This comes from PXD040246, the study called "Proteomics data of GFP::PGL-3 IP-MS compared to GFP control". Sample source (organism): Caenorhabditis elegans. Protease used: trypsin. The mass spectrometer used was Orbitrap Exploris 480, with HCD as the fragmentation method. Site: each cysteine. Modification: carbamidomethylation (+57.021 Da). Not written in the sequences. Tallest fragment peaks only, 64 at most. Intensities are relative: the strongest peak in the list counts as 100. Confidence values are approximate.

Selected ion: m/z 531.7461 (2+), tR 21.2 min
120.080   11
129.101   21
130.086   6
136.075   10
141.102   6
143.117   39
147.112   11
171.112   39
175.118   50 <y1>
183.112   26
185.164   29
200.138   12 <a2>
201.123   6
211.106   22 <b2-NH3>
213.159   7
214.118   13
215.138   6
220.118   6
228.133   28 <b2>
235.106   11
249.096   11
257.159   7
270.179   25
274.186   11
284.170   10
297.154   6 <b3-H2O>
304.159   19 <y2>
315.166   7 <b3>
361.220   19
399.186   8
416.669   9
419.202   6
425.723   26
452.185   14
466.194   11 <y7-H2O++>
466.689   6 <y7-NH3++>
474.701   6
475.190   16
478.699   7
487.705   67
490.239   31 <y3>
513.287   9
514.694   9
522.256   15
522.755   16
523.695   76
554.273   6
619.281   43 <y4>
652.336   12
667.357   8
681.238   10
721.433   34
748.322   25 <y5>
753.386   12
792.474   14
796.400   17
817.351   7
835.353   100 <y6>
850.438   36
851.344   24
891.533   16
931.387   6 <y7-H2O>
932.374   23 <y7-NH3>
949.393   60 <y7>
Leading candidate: LNSEEWER (prob. 99%)
Mods: none
Monoisotopic mass: 1061.4778 Da
Mass error: -0.1 ppm
Intensity explained: 36%
Bond coverage: 7 of 7
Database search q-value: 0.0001
Source protein: Moesin/ezrin/radixin homolog 1 (erm-1, G5EGU8)
Organism: Caenorhabditis elegans
Order not shown by the fragments: none